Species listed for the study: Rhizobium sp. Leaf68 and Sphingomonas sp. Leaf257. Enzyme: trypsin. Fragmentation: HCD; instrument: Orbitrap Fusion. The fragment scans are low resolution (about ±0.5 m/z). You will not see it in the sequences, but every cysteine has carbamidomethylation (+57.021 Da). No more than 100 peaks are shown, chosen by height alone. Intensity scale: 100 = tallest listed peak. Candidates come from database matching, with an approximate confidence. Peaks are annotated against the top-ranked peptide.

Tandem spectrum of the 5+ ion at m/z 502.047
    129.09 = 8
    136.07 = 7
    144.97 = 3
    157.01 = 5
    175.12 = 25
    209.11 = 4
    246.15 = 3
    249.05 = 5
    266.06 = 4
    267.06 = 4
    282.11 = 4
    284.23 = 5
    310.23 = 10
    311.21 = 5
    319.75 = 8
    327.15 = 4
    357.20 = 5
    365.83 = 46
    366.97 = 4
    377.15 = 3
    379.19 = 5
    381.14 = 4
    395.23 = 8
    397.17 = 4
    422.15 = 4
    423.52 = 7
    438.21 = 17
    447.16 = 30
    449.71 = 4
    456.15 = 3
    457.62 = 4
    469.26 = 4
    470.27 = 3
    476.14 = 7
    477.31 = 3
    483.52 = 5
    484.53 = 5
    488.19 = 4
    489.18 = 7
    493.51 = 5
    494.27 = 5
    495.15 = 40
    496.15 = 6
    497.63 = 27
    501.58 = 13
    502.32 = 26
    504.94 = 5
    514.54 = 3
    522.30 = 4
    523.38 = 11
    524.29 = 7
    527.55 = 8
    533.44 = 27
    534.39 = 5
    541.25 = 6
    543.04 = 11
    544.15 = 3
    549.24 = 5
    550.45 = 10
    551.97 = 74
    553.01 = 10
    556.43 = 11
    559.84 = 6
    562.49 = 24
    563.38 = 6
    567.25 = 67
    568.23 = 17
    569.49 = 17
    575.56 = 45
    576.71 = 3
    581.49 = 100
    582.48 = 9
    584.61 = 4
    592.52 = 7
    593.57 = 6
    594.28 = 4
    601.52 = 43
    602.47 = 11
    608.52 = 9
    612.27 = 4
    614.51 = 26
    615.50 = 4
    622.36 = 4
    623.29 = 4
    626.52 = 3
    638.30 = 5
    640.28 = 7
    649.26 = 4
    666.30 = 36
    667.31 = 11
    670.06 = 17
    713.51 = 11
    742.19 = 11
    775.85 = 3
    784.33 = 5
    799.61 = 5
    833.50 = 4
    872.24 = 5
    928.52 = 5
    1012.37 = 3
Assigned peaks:
- 175.12: y1 +R
- 365.83: y6(2+)
- 523.38: y9(2+) +TVD
- 551.97: y10(2+) +G
- 601.52: y11(2+) +V
- 670.06: y12(2+) +H
- 447.16: y12(3+)
- 713.51: y13(2+) +S
- 742.19: y14(2+) +G
- 495.15: y14(3+)
- 533.44: y15(3+) +D
- 562.49: y16(3+) +S
- 581.49: y17(3+) +G
- 614.51: y18(3+) +V
- 310.23: b2 +[Carbamyl]-EH
- 438.21: b3 +Q
- 567.25: b4 +E
- 666.30: b5 +V
- 549.24: b4-H2O
- 649.26: b5-NH3
- 282.11: a2
- 568.23: b4+i
- 667.31: b5+i
Matches:
  [Carbamyl]-EHQEVVGSDGSHVGTVDKVRGDR: 0.40